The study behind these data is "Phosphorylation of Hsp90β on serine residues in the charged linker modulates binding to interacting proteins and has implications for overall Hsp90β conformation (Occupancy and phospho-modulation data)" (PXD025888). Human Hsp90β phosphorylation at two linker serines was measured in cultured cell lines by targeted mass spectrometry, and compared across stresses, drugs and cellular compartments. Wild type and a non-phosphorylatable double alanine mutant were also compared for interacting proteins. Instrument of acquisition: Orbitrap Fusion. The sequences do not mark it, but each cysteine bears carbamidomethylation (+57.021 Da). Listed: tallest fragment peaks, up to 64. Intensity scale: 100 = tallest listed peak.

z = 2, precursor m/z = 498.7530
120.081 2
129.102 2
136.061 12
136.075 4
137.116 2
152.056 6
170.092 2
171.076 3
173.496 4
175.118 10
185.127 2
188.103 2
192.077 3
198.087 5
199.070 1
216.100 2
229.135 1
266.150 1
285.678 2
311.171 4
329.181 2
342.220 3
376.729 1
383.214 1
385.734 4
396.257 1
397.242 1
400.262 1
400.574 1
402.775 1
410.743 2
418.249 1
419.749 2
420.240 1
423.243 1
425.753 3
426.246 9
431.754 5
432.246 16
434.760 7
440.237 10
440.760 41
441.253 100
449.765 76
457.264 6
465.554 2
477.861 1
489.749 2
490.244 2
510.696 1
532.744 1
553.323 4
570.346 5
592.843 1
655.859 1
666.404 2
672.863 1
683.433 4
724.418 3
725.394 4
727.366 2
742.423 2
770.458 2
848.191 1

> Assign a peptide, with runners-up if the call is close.
QSLLGS[Phospho]RR [99%]

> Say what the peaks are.
175.118 is y1 | 216.100 is b2 | 329.181 is b3 | 457.264 is y4-H3PO4 | 229.135 is y4-H3PO4++ | 570.346 is y5-H3PO4 | 285.678 is y5-H3PO4++ | 683.433 is y6-H3PO4 | 342.220 is y6-H3PO4++ | 770.458 is y7-H3PO4 | 385.734 is y7-H3PO4++ | 198.087 is b2-H2O | 199.070 is b2-NH3 | 311.171 is b3-H2O | 724.418 is b7-H3PO4 | 188.103 is a2 | 449.765 is precursor-H3PO4++ | 489.749 is precursor-H2O++ | 490.244 is precursor-NH3++

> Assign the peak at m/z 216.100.
m/z 216.100 is assigned as b2, that is, the first 2 residues (QS), charge 1+.

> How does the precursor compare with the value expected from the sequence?
Compared with the calculated m/z (498.7529), the error amounts to +0.1 ppm.

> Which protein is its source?
Rho guanine nucleotide exchange factor 2 (ARHGEF2, Q92974), residues 132 to 139.

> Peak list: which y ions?
y1.